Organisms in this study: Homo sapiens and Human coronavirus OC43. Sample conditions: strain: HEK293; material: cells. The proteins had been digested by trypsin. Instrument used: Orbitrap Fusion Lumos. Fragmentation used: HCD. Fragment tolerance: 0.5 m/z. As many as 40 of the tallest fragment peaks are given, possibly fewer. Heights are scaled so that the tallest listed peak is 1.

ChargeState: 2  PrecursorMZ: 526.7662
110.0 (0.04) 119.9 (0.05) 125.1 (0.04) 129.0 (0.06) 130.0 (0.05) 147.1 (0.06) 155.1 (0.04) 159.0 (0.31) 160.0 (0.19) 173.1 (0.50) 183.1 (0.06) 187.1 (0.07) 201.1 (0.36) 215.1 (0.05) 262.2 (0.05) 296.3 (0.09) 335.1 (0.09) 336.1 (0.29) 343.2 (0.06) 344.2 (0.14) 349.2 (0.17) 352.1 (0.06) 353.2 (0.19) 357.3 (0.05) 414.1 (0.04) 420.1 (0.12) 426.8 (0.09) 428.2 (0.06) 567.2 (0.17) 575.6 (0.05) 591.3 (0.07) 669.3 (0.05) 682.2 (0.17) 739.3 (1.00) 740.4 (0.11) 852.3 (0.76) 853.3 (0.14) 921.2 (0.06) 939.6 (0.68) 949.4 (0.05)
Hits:
1) LSLGDFASDK (0.99)
Modifications: none
Cleavages seen: 9 of 9
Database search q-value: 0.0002
From protein: Ubiquitin carboxyl-terminal hydrolase 21 (USP21, Q9UK80)
Residues: 487-496
Protein's organism: Homo sapiens
Neutral mass: 1051.518 Da
Matched peaks:
739.3  y7
852.3  y8
939.6  y9
173.1  a2
201.1  b2
353.2  b4-H2O
682.2  y6
567.2  y5
349.2  y3
853.3  y8+i
420.1  y4
740.4  y7+i
426.8  y8²⁺
296.3  b3-H2O
183.1  b2-H2O
921.2  y9-H2O
343.2  a4
129.0  y1-H2O
147.1  y1
262.2  y2
119.9  F immonium